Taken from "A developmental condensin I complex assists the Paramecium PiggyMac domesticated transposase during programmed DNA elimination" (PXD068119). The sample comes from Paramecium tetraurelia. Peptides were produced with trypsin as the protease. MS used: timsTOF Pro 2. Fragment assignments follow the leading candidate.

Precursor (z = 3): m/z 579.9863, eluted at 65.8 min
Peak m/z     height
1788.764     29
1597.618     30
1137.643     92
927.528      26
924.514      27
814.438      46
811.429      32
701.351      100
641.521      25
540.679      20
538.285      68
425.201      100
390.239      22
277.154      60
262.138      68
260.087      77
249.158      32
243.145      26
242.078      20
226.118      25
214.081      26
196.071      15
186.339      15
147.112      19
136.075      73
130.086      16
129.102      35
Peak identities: y1 +K 147.11, y2 +D 262.14, y3 +Y 425.20, y4 +L 538.29, y5 +Y 701.35, y6 +L 814.44, y7 +I 927.53, y9 +PI 1137.64, b2 +SD(cam) 260.09, b7 811.43, b8 +I 924.51, y1-H2O 129.10, y1-NH3 130.09, b2-H2O 242.08, internal NK 243.15, internal LY-CO 249.16, internal LY 277.15, internal ILY 390.24, imm(Y) 136.08
Possible peptides: {"SD(cam)VNKPIILYLYDK": "40%", "(cam)-SDVNKPIILYLYDK": "35%", "none of these": "25%"}
The doubt is over which residue is modified.
Precursor neutral mass: 1736.937 Da